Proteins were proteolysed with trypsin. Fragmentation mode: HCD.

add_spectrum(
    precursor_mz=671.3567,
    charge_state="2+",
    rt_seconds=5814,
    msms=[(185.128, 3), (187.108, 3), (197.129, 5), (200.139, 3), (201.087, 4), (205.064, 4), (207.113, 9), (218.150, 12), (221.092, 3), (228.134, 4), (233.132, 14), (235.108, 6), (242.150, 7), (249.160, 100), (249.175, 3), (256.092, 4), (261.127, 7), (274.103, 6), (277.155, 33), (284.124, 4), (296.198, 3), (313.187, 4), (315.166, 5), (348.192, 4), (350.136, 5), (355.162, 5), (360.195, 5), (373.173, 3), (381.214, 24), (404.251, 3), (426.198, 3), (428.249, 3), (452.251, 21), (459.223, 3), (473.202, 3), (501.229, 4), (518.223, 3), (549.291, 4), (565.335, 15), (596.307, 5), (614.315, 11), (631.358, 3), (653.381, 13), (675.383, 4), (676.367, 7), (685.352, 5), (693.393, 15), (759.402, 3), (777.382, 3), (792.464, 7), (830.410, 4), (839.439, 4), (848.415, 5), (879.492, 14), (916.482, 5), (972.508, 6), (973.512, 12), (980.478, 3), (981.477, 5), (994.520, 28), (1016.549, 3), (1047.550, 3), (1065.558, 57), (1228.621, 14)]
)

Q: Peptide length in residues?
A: Residue count: 12.

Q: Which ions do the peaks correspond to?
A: 218.150 = y_2, 381.214 = y_3, 452.251 = y_4, 565.335 = y_5, 693.393 = y_6, 792.464 = y_7, 879.492 = y_8, 994.520 = y_9, 1065.558 = y_10, 1228.621 = y_11, 277.155 = b_2, 348.192 = b_3, 777.382 = b_7, 200.139 = y_2-H2O, 676.367 = y_6-NH3, 1047.550 = y_10-H2O, 249.160 = a_2, 185.128 = internal LA, 187.108 = internal SV, 207.113 = internal YA-CO, 228.134 = internal VQ, 235.108 = internal YA, 242.150 = internal QL, 256.092 = internal ADS-H2O, 274.103 = internal ADS, 313.187 = internal QLA, 315.166 = internal SVQ, 350.136 = internal YAD, 373.173 = internal ADSV, 428.249 = internal SVQL

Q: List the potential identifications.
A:
#1 LYADSVQLAYAK (prob. 99%)

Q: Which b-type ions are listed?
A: b2, b3 and b7.

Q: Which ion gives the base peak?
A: The ion at m/z 249.160 is a_2, corresponding to the first 2 residues (LY), charge 1+, minus CO.

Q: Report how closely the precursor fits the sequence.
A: That is an error of +0.9 ppm, since the calculated m/z is 671.3561.